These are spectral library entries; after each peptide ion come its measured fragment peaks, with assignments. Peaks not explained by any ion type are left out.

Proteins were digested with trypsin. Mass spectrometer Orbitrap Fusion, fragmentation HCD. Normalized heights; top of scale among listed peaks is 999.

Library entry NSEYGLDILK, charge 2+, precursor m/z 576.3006
129.102	469	y_1-H2O
130.086	229	y_1-NH3
136.075	999	imm(Y)
147.112	417	y_1
174.087	219	a_2
202.082	367	b_2
260.197	227	y_2
331.125	180	b_3
658.413	470	y_6
821.475	603	y_7
950.516	280	y_8
Estimated probability: 0.99

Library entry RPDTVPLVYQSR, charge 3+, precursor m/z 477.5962
136.076	999	imm(Y)
175.119	586	y_1
390.210	187	y_3
470.235	429	b_4
541.309	169	a_5
553.272	740	y_4
569.304	782	b_5
652.341	762	y_5
765.424	240	y_6
779.440	432	b_7
862.476	255	y_7
Estimated probability: 0.99

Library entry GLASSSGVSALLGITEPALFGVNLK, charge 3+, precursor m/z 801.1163
169.097	79	internal PA
171.112	122	b_2
231.097	68	internal TE
242.149	96	b_3
254.149	109	internal LAS-H2O
272.160	56	internal LAS
282.181	59	internal PAL
329.181	74	b_4
374.240	112	y_3
479.789	260	y_9++
530.329	184	y_5
641.325	49	b_8-H2O
659.335	58	b_8
677.397	213	y_6
790.482	137	y_7
799.395	50	b_10-H2O
817.404	54	b_10
861.518	86	y_8
912.477	67	b_11-H2O
930.487	124	b_11
958.570	999	y_9
1025.559	43	b_12-H2O
1043.571	71	b_12
1082.580	71	b_13-H2O
1087.611	152	y_10
1100.592	153	b_13
1188.660	288	y_11
1213.675	43	b_14
1358.764	134	y_13
Estimated probability: 0.99